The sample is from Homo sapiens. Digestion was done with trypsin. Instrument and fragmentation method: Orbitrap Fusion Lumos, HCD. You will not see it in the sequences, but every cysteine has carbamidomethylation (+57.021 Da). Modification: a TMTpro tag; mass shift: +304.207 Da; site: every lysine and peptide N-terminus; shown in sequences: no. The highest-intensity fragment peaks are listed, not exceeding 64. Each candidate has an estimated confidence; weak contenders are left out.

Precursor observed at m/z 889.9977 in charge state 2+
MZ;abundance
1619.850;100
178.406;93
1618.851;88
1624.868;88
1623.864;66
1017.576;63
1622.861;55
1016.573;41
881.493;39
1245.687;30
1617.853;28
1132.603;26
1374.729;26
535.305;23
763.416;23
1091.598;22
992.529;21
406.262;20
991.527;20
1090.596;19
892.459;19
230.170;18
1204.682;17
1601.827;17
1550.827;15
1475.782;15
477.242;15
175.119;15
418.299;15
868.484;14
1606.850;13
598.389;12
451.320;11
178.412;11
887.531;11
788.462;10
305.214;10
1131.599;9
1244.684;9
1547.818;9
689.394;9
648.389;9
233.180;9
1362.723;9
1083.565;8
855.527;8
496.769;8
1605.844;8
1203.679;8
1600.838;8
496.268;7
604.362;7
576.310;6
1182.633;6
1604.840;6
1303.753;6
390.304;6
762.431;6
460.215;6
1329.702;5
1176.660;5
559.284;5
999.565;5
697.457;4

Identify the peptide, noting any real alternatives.
1. TEIDEVVLVGGSTR, probability 0.99

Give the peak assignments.
y10 at 1016.573; b2 at 535.305; b4 at 763.416; b7 isotope at 1091.598; b6 isotope at 992.529; b1 at 406.262; b6 at 991.527; b7 at 1090.596; b5 at 892.459; y5 at 477.242; y1 at 175.119; y9 at 887.531; y8 at 788.462; intact tag at 305.214; y11 at 1131.599; y12 at 1244.684; y7 at 689.394; b3 at 648.389; b8 at 1203.679; y6 at 576.310; y5-NH3 at 460.215; y6-NH3 at 559.284